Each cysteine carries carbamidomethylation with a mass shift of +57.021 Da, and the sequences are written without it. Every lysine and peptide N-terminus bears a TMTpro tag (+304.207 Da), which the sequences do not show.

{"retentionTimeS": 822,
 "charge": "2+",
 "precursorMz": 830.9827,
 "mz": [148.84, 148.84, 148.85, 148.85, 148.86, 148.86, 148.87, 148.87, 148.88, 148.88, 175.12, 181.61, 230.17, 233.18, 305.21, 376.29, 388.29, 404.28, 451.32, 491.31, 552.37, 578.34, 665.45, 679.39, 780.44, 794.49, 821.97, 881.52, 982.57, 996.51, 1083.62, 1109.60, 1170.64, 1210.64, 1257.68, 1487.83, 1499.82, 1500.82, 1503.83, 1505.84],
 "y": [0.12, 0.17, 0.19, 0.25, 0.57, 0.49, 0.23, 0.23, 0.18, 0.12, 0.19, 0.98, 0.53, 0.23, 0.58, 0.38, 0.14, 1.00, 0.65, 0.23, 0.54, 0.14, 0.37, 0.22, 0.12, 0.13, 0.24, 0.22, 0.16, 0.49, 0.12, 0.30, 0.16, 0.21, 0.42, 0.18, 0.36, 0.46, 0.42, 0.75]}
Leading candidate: VSSTTSELTK [very high]
Molecular formula: C59[13C]14H127N13[15N]4O25; Monoisotopic mass: 1659.9540 Da; Share of listed intensity explained: 50%; Cleavages seen: 9 of 9; Measured neutral mass: 1659.951 Da
Annotation: 305.21: intact tag; 376.29: a1; 404.28: b1; 451.32: y1; 491.31: b2; 552.37: y2; 578.34: b3; 665.45: y3; 679.39: b4; 780.44: b5; 794.49: y4; 821.97: p-H2O++; 881.52: y5; 982.57: y6; 996.51: b7; 1083.62: y7; 1109.60: b8; 1170.64: y8; 1210.64: b9; 1257.68: y9

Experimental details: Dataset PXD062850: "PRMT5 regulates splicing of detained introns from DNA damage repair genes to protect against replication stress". Source species: Homo sapiens. Urea lysis, reduction and alkylation, chloroform-methanol precipitation, LysC/trypsin digestion, TMT labelling, basic pH reversed-phase fractionation (96 concatenated to 24, 12 analysed), LC-MS/MS on Orbitrap Eclipse. The sample: material: Merkel cell carcinoma cells. For digestion, trypsin was used. Instrument: Orbitrap Eclipse, HCD.